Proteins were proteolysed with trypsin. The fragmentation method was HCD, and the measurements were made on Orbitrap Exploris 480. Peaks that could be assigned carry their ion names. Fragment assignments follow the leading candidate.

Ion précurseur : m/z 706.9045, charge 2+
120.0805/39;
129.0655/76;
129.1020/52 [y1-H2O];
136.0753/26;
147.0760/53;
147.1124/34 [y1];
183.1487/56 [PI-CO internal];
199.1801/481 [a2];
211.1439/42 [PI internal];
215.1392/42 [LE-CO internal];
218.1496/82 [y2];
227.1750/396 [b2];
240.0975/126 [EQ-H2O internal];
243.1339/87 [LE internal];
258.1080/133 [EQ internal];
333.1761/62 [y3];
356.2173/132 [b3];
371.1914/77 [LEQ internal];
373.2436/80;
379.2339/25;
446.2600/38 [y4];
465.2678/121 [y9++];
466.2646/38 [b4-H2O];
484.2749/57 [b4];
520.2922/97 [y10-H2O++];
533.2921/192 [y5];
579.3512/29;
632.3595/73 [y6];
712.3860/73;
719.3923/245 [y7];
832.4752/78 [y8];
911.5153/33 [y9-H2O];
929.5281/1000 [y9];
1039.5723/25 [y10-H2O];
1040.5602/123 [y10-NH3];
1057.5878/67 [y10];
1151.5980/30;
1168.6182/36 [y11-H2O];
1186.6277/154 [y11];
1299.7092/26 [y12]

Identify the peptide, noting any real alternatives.
ILEQPISVSIDAK
Estimated confidence: very strong